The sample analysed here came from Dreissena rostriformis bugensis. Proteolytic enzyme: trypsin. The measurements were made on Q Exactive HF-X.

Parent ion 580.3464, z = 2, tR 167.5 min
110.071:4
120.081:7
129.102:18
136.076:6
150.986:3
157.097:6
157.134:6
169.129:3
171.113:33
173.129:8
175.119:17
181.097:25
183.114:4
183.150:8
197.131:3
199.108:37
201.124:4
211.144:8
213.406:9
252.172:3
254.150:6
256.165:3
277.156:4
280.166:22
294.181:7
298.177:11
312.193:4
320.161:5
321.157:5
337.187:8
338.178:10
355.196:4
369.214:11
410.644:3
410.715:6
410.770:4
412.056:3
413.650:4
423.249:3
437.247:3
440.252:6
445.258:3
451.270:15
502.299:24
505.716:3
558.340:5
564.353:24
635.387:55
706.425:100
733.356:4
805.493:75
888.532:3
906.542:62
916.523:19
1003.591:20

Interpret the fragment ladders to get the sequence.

The 2+ precursor at m/z 580.3464 corresponds to a neutral mass of 1158.678 Da.

y ions read from the C-terminal end; the starting point is water plus a proton (19.018):
y1 175.119: +156.101 = R
y2 338.178: +163.059 = Y
y3 451.270: +113.092 = L/I
y4 564.353: +113.083 = L/I
y5 635.387: +71.034 = A
y6 706.425: +71.038 = A
y7 805.493: +99.068 = V
y8 906.542: +101.049 = T
y9 1003.591: +97.049 = P
Intact peptide (MH+) less the final y ion: 156.09 = a gap that could be R, or G + V

b ladder (N-terminus first), start = proton (1.007):
b? 157.097: +156.090 = a gap that could be R, or G + V
b? 254.150: +97.053 = P
b? 355.196: +101.046 = T

The steps fix <156.090>PTVAALLYR, where a mass stands for residues that they leave open. L stands for leucine or isoleucine, which have the same mass.

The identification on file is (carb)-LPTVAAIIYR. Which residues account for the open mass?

(carb)-L weighs 156.090, for the gap of 156.090.
The whole peptide comes to 1158.676 Da, against 1158.678 measured.

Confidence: fairly high
Fragment ions:
  706.425 y6
  805.493 y7
  906.542 y8
  635.387 y5
  199.108 PT internal
  171.113 VA internal
  181.097 PT-H2O internal
  502.299 y9^2
  564.353 y4
  280.166 PTV-H2O internal
  1003.591 y9
  129.102 a1
  175.119 y1
  451.270 y3
  369.214 PTVA internal
  298.177 PTV internal
  338.178 y2
  173.129 TV-CO internal
  337.187 b3-H2O
  440.252 PTVAA internal
  254.150 b2
  136.076 imm. Y
  157.097 b1
  321.157 y2-NH3
  183.114 TV-H2O internal
  201.124 TV internal
  277.156 IY internal
  355.196 b3
  445.258 y8-NH3^2
  256.165 AAI internal
  888.532 y8-H2O